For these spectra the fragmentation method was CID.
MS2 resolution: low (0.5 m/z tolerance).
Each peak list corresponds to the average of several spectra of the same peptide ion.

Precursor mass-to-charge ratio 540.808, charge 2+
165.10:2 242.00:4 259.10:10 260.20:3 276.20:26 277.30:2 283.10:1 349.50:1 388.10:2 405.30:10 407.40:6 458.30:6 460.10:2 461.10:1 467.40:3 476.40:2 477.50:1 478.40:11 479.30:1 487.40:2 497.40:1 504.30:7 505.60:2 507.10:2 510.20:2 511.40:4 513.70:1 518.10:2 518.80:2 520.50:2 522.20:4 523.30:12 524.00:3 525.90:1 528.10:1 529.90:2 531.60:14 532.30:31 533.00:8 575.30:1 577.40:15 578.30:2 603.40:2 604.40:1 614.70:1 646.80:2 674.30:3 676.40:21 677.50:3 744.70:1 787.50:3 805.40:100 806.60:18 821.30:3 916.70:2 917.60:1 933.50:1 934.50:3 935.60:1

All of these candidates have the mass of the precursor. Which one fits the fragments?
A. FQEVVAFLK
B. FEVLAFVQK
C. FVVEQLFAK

Option A.

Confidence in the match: 0.99
Interpreted peaks: 407.40 [y3], 478.40 [y4], 577.40 [y5], 676.40 [y6], 805.40 [y7], 467.40 [y8(2+)], 276.20 [b2], 405.30 [b3], 504.30 [b4], 674.30 [b6], 821.30 [b7], 934.50 [b8], 787.50 [y7-H2O], 259.10 [b2-NH3], 532.30 [precursor-H2O(2+)], 479.30 [y4+i], 578.30 [y5+i], 677.50 [y6+i], 806.60 [y7+i], 935.60 [b8+i]